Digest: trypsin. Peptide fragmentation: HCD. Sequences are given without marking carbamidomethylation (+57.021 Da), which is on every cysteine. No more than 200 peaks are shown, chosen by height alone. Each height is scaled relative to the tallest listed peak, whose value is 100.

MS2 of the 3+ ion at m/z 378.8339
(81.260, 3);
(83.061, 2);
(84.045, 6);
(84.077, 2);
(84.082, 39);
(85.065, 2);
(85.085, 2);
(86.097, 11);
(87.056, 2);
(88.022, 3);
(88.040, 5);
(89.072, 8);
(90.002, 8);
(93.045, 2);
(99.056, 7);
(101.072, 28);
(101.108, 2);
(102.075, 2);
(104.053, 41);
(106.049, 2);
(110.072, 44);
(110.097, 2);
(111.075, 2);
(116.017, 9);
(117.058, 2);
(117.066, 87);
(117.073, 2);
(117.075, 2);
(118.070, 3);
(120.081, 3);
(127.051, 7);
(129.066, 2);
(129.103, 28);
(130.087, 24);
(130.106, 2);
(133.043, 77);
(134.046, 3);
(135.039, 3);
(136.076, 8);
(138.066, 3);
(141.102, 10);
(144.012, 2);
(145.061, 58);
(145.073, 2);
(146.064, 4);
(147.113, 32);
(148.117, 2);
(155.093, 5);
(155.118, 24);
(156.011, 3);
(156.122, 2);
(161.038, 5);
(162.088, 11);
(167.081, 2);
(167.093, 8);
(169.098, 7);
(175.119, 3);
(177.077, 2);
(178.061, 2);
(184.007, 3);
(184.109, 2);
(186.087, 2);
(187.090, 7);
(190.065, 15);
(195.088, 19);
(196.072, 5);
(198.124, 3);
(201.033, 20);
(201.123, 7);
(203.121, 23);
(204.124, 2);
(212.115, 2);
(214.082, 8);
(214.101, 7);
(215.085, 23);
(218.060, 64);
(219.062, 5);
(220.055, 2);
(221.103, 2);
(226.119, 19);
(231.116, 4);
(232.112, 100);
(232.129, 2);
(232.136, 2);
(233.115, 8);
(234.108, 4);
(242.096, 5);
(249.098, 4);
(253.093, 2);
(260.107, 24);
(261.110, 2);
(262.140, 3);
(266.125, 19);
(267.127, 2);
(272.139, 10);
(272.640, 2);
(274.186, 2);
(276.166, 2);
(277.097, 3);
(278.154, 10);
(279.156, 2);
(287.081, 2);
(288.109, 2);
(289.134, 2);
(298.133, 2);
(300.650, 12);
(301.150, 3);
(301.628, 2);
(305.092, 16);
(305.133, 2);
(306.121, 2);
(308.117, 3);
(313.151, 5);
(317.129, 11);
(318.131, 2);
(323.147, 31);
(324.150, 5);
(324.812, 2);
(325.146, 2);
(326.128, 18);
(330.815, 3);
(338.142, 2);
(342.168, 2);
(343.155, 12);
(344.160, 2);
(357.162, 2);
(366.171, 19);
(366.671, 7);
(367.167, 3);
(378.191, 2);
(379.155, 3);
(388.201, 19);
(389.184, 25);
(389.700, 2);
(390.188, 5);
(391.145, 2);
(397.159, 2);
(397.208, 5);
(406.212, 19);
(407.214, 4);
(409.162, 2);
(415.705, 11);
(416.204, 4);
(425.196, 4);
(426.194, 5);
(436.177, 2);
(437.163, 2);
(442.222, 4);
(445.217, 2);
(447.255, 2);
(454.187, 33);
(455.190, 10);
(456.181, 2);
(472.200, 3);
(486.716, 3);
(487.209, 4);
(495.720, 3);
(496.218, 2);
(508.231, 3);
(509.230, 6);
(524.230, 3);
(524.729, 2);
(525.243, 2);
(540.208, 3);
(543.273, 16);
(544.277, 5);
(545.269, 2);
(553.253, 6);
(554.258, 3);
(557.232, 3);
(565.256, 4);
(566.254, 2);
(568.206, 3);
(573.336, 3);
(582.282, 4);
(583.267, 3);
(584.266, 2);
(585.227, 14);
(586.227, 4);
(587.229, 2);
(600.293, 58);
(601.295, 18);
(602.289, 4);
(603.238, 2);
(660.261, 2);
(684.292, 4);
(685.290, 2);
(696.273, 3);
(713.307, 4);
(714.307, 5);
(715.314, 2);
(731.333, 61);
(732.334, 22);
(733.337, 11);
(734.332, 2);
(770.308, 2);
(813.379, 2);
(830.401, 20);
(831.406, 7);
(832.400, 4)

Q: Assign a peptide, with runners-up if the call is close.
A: SGCVMGHQMK
Estimated confidence: 99%
Close rivals: none

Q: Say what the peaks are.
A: 84.045: immonium Q-17 | 84.082: immonium K-17 | 85.085: immonium K-17 isotope | 101.072: immonium Q | 101.108: immonium K | 102.075: immonium Q isotope | 104.053: immonium M | 110.072: immonium H | 111.075: immonium H isotope | 117.066: a2 | 118.070: a2 isotope | 127.051: b2-18 | 129.103: y1-18 | 130.087: y1-17 | 130.106: y1-18 isotope | 133.043: immonium C(cam) | 134.046: immonium C(cam) isotope | 145.061: b2 | 146.064: b2 isotope | 147.113: y1 | 148.117: y1 isotope | 272.139: y4^2+ | 272.640: y4^2+ isotope | 277.097: a3 | 278.154: y2 | 279.156: y2 isotope | 287.081: b3-18 | 300.650: y5^2+ | 301.150: y5^2+ isotope | 305.092: b3 | 317.129: int(GCV) | 318.131: int(GCV) isotope | 323.147: int(GHQ) | 324.150: int(GHQ) isotope | 326.128: int(MGH) | 330.815: y8^3+ | 366.171: y6^2+ | 366.671: y6^2+ isotope | 388.201: y3-18 | 389.184: y3-17 | 390.188: y3-17 isotope | 391.145: int(CVM) | 406.212: y3 | 407.214: y3 isotope | 415.705: y7^2+ | 416.204: y7^2+ isotope | 425.196: int(VMGH) | 454.187: int(MGHQ) | 455.190: int(MGHQ) isotope | 487.209: y8-17^2+ | 495.720: y8^2+ | 496.218: y8^2+ isotope | 524.230: y9^2+ | 524.729: y9^2+ isotope | 543.273: y4 | 544.277: y4 isotope | 583.267: y5-17 | 584.266: y5-17 isotope | 600.293: y5 | 601.295: y5 isotope | 714.307: y6-17 | 715.314: y6-17 isotope | 731.333: y6 | 732.334: y6 isotope | 733.337: y6 2nd isotope | 813.379: y7-17 | 830.401: y7 | 831.406: y7 isotope